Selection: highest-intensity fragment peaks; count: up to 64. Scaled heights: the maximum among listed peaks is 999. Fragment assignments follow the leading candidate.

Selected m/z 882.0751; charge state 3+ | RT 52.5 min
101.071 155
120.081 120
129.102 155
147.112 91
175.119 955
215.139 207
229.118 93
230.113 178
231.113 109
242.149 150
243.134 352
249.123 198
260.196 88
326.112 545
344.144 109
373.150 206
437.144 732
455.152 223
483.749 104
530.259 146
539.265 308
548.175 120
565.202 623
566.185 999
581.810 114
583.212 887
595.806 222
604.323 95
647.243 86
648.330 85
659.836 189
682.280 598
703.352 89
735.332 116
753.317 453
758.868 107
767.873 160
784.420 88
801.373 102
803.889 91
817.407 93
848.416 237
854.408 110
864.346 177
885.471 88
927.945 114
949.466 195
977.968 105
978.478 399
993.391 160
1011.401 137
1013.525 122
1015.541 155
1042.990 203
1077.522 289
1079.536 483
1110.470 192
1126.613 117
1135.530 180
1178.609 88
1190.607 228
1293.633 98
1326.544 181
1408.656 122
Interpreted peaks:
175.119  y1+
326.112  y2+
455.152  y3+
583.212  y4+
682.280  y5+
753.317  y6+
1011.401  y8+
1110.470  y9+
1326.544  y11+
129.102  b2++
735.332  b6+
848.416  b7+
949.466  b8+
1077.522  b9+
539.265  b9++
1190.607  b10+
595.806  b10++
659.836  b11++
703.352  b12++
767.873  b13++
817.407  b14++
437.144  y3-H2O+
565.202  y4-H2O+
566.185  y4-NH3+
864.346  y7-H2O+
993.391  y8-H2O+
784.420  b7-CH4SO+
885.471  b8-CH4SO+
1013.525  b9-CH4SO+
530.259  b9-H2O++
1126.613  b10-CH4SO+
758.868  b13-H2O++
215.139  int. LT
229.118  int. DL
230.113  int. TQ
242.149  int. QL
101.071  imm Q
Candidates:
  KKM(ox)ESDLTQLQSEVEEAVQEC(triox)R (90%)
Molecular formula: C105H178N30O45S2; Calculated monoisotopic mass: 2643.2004 Da; Mass error: +1.2 ppm; Protein match: Myosin-6 (MYH6, P13533); Position in protein: 1730-1751; Observed mass: 2643.203 Da

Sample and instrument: Sample origin: Homo sapiens. Recorded for this sample: material: right atrium biopsy; clinical group: mitral valve regurgitation; fraction: 4. The digesting enzyme was trypsin. Spectra were acquired by HCD fragmentation; the instrument was Q Exactive.